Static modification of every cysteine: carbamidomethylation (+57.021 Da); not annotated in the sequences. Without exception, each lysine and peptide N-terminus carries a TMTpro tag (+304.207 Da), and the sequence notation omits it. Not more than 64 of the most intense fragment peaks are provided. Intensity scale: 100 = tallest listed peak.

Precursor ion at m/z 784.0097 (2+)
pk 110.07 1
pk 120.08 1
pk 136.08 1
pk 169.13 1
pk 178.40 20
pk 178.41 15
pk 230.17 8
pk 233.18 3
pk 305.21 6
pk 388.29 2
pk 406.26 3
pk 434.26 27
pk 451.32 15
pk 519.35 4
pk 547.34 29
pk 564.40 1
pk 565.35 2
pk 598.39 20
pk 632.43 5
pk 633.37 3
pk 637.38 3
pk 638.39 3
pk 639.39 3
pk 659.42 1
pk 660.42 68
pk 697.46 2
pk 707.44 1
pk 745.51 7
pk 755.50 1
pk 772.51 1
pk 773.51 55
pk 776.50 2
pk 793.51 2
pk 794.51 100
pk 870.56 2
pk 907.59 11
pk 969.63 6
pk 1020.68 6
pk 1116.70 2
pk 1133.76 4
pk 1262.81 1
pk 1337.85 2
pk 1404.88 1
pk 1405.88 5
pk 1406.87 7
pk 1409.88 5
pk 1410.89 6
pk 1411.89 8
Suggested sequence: EILIPVFK (high)
Theoretical neutral mass: 1566.0042 Da; Error: +0.4 ppm; Bonds covered: 7 of 7; Precursor neutral mass: 1566.005 Da; Order not fixed by the main ion series: none
Peak assignments: {"immonium F": 120.08, "whole tag": 305.21, "a1": 406.26, "b1": 434.26, "y1": 451.32, "a2": 519.35, "b2": 547.34, "y2": 598.39, "a3": 632.43, "b3": 660.42, "y3": 697.46, "a4": 745.51, "b4-H2O": 755.50, "b4": 773.51, "y4-H2O": 776.50, "y4": 794.51, "b5": 870.56, "y5": 907.59, "b6": 969.63, "y6": 1020.68, "b7": 1116.70, "y7": 1133.76}

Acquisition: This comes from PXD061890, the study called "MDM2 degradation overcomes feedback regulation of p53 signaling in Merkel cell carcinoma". Derived from Homo sapiens. Protease used: trypsin. The instrument was Orbitrap Fusion Lumos, and the fragmentation method was HCD.